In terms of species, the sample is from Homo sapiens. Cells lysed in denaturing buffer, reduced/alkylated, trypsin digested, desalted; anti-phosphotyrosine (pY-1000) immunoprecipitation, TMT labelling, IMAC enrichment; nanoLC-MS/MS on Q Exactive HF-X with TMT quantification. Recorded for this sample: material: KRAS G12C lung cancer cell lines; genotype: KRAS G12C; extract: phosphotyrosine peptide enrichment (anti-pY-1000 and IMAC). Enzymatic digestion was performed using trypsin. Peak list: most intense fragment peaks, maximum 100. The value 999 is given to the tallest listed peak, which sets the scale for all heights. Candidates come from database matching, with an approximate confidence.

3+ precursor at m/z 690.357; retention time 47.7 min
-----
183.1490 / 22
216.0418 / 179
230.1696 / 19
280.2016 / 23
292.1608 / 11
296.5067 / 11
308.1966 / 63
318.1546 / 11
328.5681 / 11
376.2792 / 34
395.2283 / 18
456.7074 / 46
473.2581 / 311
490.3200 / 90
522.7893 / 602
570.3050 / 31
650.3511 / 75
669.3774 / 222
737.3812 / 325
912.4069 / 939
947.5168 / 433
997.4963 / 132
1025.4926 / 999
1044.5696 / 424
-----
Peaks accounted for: 216.0418 is imm(Y(ph)) | 230.1696 is tag ion | 308.1966 is int IPP | 376.2792 is y1 | 395.2283 is int PPIS | 473.2581 is b2 | 490.3200 is y2 | 522.7893 is y7²⁺ | 570.3050 is b3 | 650.3511 is y3 | 669.3774 is b4 | 737.3812 is y4 | 912.4069 is b5 | 947.5168 is y6 | 997.4963 is a6 | 1025.4926 is b6 | 1044.5696 is y7
Suggested sequence: (+229.16)-QDPVY(+79.97)IPPISC(+57.02)NK(+229.16)
How sure: 99%
Theoretical neutral mass: 2068.0470 Da; Intensity explained: 97%; Backbone bonds with an ion: 10 of 12; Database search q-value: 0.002; Taxon: Homo sapiens; Measured neutral mass: 2068.049 Da; Order not fixed by the main ion series: Q1-D2, P8-I9